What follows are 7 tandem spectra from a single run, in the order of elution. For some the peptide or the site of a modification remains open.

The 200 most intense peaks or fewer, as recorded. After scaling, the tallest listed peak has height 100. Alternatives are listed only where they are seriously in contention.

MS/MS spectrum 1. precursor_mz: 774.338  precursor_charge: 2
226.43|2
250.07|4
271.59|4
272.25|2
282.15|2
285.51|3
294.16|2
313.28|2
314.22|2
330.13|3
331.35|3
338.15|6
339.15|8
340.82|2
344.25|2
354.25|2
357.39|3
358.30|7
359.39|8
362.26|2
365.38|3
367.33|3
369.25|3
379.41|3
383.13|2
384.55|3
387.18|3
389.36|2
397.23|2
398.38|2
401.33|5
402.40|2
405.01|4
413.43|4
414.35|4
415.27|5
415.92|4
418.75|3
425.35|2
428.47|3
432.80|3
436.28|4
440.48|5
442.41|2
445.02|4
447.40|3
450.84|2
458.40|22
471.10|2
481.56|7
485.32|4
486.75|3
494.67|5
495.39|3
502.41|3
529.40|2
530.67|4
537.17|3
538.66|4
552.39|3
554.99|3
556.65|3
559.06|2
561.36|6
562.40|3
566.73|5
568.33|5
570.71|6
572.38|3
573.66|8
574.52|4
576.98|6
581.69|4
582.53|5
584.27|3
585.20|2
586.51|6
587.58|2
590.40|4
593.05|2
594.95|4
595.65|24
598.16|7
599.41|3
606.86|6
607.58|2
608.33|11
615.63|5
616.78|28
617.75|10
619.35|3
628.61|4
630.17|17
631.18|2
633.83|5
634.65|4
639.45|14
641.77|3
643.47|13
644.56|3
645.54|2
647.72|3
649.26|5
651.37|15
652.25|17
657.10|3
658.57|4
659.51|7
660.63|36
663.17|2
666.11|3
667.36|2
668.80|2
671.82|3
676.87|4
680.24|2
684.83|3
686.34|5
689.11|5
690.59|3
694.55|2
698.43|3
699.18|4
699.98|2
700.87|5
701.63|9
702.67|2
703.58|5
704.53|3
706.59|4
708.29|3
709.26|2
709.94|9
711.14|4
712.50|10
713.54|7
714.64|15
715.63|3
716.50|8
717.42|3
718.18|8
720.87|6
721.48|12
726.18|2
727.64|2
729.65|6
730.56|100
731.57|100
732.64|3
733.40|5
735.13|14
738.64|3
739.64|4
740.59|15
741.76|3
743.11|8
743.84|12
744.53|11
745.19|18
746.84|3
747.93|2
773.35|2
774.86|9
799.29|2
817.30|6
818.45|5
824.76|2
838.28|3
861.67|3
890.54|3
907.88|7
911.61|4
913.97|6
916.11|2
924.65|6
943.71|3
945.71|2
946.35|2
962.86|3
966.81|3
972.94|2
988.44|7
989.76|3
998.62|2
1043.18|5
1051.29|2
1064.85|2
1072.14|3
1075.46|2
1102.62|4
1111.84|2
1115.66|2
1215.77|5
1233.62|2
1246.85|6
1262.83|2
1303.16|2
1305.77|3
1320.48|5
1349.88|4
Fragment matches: 415.27: y4, 817.30: y8, 988.44: y9 +K[Carbamyl], 616.78: y11^2 +PM[Oxidation], 660.63: y12^2 +S, 651.37: y12-H2O^2
Likeliest peptide: VESPM[Oxidation]K[Carbamyl]EDGTTASH
Estimated probability: 55%

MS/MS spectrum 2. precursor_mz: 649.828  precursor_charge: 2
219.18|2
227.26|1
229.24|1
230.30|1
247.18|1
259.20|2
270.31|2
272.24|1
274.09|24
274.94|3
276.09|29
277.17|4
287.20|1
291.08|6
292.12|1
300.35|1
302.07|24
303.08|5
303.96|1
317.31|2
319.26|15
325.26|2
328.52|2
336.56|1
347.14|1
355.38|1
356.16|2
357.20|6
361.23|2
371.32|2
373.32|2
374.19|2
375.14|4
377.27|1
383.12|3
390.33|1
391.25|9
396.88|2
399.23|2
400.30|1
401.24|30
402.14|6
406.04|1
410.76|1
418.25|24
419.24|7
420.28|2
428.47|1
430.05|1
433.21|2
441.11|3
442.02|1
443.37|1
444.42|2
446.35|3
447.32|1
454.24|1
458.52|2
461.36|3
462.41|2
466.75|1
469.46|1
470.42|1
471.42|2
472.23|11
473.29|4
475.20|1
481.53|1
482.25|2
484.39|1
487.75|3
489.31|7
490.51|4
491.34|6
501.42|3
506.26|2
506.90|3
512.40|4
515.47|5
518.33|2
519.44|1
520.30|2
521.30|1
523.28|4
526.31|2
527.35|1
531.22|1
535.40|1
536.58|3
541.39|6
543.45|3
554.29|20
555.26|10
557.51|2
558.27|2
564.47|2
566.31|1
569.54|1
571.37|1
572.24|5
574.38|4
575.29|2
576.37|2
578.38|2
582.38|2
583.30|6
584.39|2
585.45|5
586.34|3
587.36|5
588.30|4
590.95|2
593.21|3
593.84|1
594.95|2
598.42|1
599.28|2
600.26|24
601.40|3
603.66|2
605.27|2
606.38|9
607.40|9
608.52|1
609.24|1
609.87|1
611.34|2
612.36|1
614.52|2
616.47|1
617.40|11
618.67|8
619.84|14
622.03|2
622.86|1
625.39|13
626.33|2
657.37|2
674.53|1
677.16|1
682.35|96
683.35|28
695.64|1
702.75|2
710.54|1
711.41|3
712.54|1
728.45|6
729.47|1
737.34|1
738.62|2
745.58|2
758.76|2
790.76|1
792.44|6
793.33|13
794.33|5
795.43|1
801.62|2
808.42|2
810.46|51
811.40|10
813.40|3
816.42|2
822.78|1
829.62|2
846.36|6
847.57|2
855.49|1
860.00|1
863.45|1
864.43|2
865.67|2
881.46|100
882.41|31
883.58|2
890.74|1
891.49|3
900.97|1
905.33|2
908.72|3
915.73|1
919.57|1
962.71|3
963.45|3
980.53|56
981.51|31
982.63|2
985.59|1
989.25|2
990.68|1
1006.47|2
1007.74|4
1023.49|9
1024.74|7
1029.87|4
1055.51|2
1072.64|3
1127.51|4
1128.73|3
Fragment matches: 276.09: y2 +TR, 391.25: y3 +D, 554.29: y4 +Y, 625.39: y5 +A, 682.35: y6 +G, 810.46: y7 +Q, 881.46: y8 +A, 980.53: y9 +V, 1127.51: y10 +F, 319.26: b2 +K[Carbamyl]F, 418.25: b3 +V, 489.31: b4 +A, 617.40: b5 +Q, 745.58: b7 +GA, 1023.49: b9 +YD, 259.20: y2-NH3, 374.19: y3-NH3, 607.40: y5-H2O, 792.44: y7-H2O, 793.33: y7-NH3, 864.43: y8-NH3, 963.45: y9-NH3, 302.07: b2-NH3, 401.24: b3-NH3, 472.23: b4-NH3, 600.26: b5-NH3, 657.37: b6-NH3, 728.45: b7-NH3, 891.49: b8-NH3, 1006.47: b9-NH3, 461.36: a4, 402.14: b3-NH3 iso1, 419.24: b3 iso1, 473.29: b4-NH3 iso1, 555.26: y4 iso1, 601.40: b5-NH3 iso1, 608.52: y5-H2O iso1, 626.33: y5 iso1, 683.35: y6 iso1, 729.47: b7-NH3 iso1, 794.33: y7-NH3 iso1, 811.40: y7 iso1, 882.41: y8 iso1, 981.51: y9 iso1
Likeliest peptide: K[Carbamyl]FVAQGAYDTR
Estimated probability: 90%
Calculated monoisotopic mass: 1297.6415 Da
Order not fixed by the main ion series: T10-R11

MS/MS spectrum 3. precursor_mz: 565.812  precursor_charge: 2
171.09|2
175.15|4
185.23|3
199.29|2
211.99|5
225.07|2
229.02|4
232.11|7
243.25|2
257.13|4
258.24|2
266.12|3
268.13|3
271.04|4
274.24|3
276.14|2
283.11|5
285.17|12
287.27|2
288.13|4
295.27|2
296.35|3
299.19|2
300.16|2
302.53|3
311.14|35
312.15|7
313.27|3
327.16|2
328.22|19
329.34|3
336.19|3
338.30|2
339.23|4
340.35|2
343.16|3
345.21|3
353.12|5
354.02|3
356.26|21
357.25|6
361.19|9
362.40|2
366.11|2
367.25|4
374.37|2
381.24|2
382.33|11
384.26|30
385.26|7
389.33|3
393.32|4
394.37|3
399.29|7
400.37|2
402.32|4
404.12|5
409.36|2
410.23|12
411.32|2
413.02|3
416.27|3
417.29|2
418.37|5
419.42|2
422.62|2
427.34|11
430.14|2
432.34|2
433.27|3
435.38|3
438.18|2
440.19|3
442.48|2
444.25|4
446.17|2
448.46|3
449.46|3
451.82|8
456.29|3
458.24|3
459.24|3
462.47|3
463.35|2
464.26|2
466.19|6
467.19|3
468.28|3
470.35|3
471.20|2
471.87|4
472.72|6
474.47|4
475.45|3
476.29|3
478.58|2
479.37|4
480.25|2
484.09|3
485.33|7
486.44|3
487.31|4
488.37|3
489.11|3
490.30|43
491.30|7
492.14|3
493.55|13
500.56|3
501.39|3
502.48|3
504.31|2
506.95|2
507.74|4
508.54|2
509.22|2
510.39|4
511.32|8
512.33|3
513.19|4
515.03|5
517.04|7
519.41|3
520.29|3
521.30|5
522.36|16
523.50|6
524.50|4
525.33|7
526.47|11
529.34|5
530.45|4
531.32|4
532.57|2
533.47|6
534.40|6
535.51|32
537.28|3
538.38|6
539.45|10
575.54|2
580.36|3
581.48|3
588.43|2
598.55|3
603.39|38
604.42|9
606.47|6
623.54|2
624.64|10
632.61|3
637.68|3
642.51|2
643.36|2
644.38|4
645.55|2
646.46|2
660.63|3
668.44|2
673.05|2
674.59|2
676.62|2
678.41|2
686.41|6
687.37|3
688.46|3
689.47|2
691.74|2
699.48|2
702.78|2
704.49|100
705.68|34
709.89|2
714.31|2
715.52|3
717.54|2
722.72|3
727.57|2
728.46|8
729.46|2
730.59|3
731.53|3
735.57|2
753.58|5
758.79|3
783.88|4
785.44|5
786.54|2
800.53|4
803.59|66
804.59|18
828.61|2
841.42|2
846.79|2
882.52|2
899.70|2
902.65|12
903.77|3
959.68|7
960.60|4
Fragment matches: 175.15: y1 +R, 361.19: y3 +EG, 490.30: y4 +E, 603.39: y5 +L, 704.49: y6 +T, 803.59: y7 +V, 902.65: y8 +V, 451.82: y8^2, 328.22: b3 +K[Carbamyl]GV, 427.34: b4 +V, 311.14: b3-NH3, 410.23: b4-NH3, 411.32: b4-NH3 iso1, 491.30: y4 iso1, 604.42: y5 iso1, 705.68: y6 iso1, 804.59: y7 iso1, 903.77: y8 iso1
Likeliest peptide: K[Carbamyl]GVVTLEEGR
Estimated probability: 75%
Competing matches: [Carbamyl]-KGVVTLEEGR (15%)
Same sequence; the site is what is uncertain.

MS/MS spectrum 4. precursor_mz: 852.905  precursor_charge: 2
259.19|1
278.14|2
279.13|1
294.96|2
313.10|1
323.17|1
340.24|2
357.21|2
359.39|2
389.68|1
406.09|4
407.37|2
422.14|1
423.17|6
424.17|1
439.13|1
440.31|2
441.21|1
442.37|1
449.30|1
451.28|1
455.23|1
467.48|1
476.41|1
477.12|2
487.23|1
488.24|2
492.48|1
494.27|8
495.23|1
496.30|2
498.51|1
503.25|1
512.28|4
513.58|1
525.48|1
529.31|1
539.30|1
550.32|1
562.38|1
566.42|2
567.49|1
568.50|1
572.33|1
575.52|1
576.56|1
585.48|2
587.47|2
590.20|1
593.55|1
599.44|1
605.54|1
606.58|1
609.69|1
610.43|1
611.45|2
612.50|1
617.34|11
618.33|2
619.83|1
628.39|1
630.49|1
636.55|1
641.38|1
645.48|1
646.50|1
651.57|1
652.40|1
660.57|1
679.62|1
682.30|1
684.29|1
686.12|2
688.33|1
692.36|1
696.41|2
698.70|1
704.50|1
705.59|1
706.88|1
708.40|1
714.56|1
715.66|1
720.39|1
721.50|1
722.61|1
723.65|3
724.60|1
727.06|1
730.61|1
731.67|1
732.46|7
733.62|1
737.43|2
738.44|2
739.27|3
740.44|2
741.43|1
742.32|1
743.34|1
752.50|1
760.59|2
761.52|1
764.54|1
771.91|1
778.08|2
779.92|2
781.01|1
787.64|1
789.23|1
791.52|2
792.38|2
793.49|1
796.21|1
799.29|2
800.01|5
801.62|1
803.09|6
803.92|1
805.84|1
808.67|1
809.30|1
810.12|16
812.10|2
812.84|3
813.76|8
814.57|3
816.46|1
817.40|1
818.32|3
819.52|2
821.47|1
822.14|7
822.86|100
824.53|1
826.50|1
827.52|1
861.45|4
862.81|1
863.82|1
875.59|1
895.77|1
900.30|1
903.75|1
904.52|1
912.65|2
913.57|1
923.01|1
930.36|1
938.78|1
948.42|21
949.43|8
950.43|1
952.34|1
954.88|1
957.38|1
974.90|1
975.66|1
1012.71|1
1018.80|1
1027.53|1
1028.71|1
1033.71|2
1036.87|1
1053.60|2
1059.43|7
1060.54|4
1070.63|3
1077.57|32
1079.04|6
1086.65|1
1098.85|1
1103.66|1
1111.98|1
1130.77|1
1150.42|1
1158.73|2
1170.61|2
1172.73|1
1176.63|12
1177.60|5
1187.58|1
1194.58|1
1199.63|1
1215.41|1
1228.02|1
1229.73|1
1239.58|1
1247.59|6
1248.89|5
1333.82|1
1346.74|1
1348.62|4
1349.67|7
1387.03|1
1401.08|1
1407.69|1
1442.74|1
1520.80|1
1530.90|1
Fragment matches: 359.39: y3 +LAR, 488.24: y4 +E, 617.34: y5 +E, 732.46: y6 +D, 861.45: y7 +E, 948.42: y8 +S, 1077.57: y9 +E, 1176.63: y10 +V, 1247.59: y11 +A, 1348.62: y12 +T, 1059.43: y9-H2O, 779.92: y14-H2O^2, 340.24: b3-NH3, 512.28: b5-NH3, 611.45: b6-NH3, 1070.63: b10-H2O, 618.33: y5 iso1, 733.62: y6 iso1, 949.43: y8 iso1, 1177.60: y10 iso1
Likeliest peptide: QGK[Carbamyl]TAVESEDEELAR
Estimated probability: 85%
Calculated monoisotopic mass: 1703.7962 Da
Order not fixed by the main ion series: Q1-K3, L13-R15

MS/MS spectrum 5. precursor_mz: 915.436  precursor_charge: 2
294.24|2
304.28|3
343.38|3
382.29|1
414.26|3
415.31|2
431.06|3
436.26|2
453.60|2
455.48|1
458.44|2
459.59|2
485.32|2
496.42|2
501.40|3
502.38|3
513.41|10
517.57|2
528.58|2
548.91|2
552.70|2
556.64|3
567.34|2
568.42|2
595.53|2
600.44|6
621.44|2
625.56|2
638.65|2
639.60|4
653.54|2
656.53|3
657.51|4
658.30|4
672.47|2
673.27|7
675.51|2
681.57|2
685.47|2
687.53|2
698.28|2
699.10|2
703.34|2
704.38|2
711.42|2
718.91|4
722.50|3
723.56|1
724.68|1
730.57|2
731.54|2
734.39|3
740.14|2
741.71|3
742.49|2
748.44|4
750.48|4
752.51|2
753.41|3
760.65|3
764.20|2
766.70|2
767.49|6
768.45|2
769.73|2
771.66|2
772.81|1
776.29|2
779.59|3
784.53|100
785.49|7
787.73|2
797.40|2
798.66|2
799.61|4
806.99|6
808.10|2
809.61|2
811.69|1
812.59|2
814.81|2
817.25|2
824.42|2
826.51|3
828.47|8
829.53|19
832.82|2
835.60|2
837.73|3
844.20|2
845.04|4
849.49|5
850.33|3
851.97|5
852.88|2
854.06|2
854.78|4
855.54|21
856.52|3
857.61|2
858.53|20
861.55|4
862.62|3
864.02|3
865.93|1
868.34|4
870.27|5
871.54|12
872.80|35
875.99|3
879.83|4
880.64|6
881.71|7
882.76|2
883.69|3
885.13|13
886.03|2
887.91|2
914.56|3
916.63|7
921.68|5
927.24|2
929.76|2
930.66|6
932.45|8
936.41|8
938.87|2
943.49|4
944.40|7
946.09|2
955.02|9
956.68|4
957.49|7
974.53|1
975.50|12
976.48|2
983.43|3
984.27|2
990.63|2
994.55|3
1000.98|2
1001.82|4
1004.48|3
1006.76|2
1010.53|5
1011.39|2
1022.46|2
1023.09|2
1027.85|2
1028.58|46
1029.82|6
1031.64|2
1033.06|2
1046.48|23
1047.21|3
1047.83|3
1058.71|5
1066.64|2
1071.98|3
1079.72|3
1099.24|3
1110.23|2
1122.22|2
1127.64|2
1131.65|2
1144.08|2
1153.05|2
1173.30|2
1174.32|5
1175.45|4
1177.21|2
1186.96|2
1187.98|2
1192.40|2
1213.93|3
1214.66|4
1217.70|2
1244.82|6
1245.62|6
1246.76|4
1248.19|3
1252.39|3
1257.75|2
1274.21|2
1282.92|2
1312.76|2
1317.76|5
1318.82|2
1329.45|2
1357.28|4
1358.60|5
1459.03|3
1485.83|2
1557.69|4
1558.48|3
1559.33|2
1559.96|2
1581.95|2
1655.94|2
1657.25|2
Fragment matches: 513.41: y5, 600.44: y6 +S, 687.53: y7 +S, 784.53: y8 +P, 855.54: y9 +A, 956.68: y10 +T, 1127.64: y12 +GN, 1214.66: y13 +S, 858.53: y18^2, 501.40: b5, 703.34: b7 +DS, 975.50: b10 +GNT, 1046.48: b11 +A, 1317.76: b14 +PSS, 767.49: y8-NH3, 957.49: b10-H2O, 1028.58: b11-H2O, 768.45: y8-NH3 iso1, 785.49: y8 iso1, 976.48: b10 iso1, 1318.82: b14 iso1
Likeliest peptide: [Carbamyl]-AGTVEDSGNTAPSSPAGLR
Estimated probability: 85%
Calculated monoisotopic mass: 1828.8551 Da
Source protein: CASP-like protein (LOC123144270, A0A3B5Y1A6)
Order not fixed by the main ion series: G2-E5, G8-N9, P15-R19

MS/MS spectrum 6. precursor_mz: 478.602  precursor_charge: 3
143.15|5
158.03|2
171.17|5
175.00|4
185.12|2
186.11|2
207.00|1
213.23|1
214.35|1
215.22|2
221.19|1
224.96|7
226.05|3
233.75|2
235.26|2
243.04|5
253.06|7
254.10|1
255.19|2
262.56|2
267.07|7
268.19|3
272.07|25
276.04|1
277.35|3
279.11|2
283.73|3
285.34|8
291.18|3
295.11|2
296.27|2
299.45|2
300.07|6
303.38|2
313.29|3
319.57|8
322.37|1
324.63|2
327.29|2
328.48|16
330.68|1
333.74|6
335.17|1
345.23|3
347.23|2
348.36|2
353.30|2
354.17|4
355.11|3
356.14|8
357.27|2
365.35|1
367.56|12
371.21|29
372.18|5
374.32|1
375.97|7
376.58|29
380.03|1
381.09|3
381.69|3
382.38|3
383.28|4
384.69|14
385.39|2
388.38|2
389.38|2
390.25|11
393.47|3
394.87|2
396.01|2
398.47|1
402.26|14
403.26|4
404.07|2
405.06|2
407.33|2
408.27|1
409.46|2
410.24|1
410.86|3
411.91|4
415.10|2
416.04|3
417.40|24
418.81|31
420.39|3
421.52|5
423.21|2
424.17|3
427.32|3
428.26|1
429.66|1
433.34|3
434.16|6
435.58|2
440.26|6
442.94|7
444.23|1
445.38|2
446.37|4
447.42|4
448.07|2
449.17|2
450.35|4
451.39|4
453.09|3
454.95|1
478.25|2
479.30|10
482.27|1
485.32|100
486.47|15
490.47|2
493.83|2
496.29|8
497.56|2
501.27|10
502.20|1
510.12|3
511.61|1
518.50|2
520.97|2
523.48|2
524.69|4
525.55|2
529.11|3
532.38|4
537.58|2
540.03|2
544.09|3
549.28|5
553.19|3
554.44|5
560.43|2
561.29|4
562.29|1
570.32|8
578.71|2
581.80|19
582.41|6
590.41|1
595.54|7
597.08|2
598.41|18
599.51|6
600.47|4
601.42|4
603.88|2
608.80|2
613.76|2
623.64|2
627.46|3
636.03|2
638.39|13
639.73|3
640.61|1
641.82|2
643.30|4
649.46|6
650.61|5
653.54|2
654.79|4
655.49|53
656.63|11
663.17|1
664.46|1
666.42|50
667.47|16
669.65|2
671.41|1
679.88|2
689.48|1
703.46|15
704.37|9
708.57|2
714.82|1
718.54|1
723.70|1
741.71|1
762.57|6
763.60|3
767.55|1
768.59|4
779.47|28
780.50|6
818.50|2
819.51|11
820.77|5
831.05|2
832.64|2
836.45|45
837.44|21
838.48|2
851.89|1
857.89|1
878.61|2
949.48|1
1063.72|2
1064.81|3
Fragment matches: 272.07: y2 +PR, 371.21: y3 +V, 485.32: y4 +N, 598.41: y5 +I, 655.49: y6 +G, 328.48: y6^2, 768.59: y7 +I, 384.69: y7^2, 570.32: y10^2 +EK[Carbamyl]A, 295.11: b2 +FF, 424.17: b3 +E, 666.42: b5 +K[Carbamyl]A, 779.47: b6 +I, 390.25: b6^2, 836.45: b7 +G, 418.81: b7^2, 581.80: b10^2 +INV, 638.39: a5 or y6-NH3, 372.18: y3 iso1, 486.47: y4 iso1, 599.51: y5 iso1, 656.63: y6 iso1, 667.47: b5 iso1, 780.50: b6 iso1, 837.44: b7 iso1
Likeliest peptide: FFEK[Carbamyl]AIGINVPR
Estimated probability: 90%
Calculated monoisotopic mass: 1432.7827 Da
Order not fixed by the main ion series: K4-A5, P11-R12

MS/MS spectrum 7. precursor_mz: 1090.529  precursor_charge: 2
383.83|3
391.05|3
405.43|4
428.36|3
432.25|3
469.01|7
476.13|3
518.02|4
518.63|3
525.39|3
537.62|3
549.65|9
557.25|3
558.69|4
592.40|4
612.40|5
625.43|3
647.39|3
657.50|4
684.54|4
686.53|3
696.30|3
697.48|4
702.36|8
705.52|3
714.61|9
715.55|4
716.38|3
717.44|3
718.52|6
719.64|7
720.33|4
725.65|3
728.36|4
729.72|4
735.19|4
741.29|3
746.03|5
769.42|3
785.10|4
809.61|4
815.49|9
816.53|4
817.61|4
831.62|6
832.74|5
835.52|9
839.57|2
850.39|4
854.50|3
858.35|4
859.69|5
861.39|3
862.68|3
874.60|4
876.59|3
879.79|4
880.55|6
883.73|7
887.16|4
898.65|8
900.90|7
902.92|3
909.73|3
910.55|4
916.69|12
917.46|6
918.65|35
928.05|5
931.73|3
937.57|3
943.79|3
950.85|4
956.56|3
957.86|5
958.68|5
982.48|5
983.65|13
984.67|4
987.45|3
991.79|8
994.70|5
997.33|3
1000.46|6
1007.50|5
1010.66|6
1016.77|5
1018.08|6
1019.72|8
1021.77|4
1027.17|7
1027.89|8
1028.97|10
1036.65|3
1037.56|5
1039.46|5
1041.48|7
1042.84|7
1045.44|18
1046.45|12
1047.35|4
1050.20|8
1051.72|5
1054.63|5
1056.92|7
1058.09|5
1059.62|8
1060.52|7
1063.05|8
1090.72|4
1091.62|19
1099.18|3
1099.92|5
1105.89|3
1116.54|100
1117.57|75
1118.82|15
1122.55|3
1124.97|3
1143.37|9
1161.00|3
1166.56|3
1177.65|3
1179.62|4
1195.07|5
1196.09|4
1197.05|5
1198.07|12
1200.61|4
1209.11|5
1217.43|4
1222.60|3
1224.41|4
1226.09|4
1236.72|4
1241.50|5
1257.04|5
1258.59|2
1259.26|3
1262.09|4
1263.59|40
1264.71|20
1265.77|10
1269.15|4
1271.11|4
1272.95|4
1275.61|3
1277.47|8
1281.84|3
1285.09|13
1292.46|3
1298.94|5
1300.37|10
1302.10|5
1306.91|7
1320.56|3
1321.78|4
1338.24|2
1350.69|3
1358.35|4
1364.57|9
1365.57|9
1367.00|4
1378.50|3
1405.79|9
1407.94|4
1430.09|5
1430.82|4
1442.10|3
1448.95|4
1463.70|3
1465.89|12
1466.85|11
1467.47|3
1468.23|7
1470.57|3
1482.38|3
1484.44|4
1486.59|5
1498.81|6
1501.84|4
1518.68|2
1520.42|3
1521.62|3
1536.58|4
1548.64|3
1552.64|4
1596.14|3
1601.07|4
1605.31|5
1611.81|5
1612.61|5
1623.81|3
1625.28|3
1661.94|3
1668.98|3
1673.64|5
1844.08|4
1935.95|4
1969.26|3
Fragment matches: 405.43: y3 +TER, 647.39: y5 +EL, 718.52: y6 +A, 831.62: y7 +L, 1019.72: y9 +ST, 1116.54: y10 +P, 1263.59: y11 +F, 1364.57: y12 +T, 1465.89: y13 +T, 918.65: y17^2, 714.61: b7, 815.49: b8 +T, 916.69: b9 +T, 1661.94: b16, 625.43: b6-H2O, 898.65: b9-H2O, 1045.44: b10-H2O, 715.55: b7 iso1, 816.53: b8 iso1, 1046.45: b10-H2O iso1, 1117.57: y10 iso1, 1264.71: y11 iso1, 1365.57: y12 iso1, 1466.85: y13 iso1
Likeliest peptide: DLDPDSATTFPSTLAELTER picked at isotope +1
Estimated probability: 99%
Calculated monoisotopic mass: 2178.0328 Da
Order not fixed by the main ion series: D1-D3, P4-A7, S12-T13, T18-R20

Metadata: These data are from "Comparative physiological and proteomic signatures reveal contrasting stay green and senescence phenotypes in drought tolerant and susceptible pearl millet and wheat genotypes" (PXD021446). Species in the dataset: Triticum aestivum and [Pennisetum] glaucum subsp. monodii. Comparative physiological and proteomic study of drought stress responses in drought-tolerant and susceptible genotypes of pearl millet (843-22B, ICTP8203) and wheat (White Fife, TRI 5630). Roots, leaves and seeds were collected from well-watered control and drought-stressed plants with four biological replicates per condition to define stay-green and senescence proteome signatures. SDS/phenol protein extraction, SDS-PAGE pre-fractionation, in-gel trypsin digestion; 1 µg peptides on EASY-Spray C18 50 cm column, 90 min gradient, nESI-MS/MS on LTQ Orbitrap Elite, top-20 CID data-dependent acquisition; NSAF label-free quantification. Experimental condition: extract: total protein, SDS-PAGE pre-fractionated, in-gel tryptic digest. The enzyme used for digestion was trypsin. Mass spectrometer: LTQ Orbitrap Elite. Fragmentation method: CID. Expect fragment mass errors of up to 0.5 m/z.